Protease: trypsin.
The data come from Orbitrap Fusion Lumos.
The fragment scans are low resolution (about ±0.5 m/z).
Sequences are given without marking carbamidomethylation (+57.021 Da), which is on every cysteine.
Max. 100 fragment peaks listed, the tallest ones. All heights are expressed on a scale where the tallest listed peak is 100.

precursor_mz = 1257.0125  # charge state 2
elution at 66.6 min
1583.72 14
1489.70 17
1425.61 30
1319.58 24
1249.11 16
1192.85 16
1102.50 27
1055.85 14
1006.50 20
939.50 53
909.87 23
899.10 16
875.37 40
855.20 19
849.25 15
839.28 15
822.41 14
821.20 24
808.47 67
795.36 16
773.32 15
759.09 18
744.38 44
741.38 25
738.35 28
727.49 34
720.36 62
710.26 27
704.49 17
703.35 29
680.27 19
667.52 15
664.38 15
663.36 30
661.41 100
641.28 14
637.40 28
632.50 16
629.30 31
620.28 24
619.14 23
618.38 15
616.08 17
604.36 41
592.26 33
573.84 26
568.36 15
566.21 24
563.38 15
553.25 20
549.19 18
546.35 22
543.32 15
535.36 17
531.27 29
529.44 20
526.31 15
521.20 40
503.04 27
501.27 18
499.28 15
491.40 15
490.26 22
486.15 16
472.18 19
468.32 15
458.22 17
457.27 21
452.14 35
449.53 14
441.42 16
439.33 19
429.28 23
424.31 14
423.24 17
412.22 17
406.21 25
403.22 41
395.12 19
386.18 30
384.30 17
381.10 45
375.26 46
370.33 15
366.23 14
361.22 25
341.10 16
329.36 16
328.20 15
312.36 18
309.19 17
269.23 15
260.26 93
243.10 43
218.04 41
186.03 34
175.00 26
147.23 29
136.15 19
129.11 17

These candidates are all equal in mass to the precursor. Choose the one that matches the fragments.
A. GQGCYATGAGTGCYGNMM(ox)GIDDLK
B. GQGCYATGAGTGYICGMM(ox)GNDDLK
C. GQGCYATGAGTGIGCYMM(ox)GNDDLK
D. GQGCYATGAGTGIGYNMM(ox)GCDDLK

Candidate C. For the b and y ions, the match counts are 13 for A, 17 for B, 19 for C and 14 for D.

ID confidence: 0.95
Fragment annotation:
m/z 129.11: y1-H2O
m/z 136.15: Y immonium
m/z 147.23: y1
m/z 186.03: b2
m/z 243.10: b3
m/z 260.26: y2
m/z 375.26: y3
m/z 386.18: b4-NH3
m/z 403.22: b4
m/z 490.26: y4
m/z 549.19: b5-NH3
m/z 566.21: b5
m/z 604.36: y5
m/z 620.28: b6-NH3
m/z 637.40: b6
m/z 661.41: y6
m/z 710.26: a7
m/z 720.36: b7-H2O
m/z 738.35: b7
m/z 795.36: b8
m/z 808.47: y7
m/z 939.50: y8
m/z 1006.50: b11-H2O
m/z 1102.50: y9
m/z 1319.58: y11
m/z 1489.70: y13